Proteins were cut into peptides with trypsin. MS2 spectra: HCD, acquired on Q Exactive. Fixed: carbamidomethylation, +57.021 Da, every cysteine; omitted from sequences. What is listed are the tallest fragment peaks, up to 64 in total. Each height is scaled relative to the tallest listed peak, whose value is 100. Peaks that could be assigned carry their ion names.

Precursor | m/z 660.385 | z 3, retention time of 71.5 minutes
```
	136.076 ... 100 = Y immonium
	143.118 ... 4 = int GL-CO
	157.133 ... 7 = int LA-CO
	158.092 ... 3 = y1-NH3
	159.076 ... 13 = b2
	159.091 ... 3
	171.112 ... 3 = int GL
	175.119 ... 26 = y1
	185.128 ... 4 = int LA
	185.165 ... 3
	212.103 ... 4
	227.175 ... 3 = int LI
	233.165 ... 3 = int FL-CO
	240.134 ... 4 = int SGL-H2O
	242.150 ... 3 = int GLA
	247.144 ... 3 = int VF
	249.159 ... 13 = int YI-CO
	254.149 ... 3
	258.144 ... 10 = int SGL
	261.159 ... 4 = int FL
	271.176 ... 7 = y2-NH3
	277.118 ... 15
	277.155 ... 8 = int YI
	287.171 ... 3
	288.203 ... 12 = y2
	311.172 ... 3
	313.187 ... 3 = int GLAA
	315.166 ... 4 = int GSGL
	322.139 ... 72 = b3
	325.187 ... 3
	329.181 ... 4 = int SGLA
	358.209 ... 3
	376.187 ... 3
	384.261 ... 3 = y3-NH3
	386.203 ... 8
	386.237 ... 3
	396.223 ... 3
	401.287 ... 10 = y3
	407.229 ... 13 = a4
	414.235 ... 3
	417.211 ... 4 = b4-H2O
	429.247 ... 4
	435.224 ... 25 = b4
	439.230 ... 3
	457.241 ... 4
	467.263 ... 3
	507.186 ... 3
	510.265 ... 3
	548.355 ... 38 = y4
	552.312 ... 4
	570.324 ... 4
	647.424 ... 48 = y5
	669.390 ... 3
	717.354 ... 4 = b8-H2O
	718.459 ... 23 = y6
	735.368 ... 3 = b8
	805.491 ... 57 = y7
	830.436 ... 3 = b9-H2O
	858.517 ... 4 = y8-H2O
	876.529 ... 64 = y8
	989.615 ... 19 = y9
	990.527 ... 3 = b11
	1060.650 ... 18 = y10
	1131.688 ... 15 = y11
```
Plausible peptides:
* SAYIVGSGLAALASAVFLIR - 99%
Mods: none; Bonds covered: 15 of 19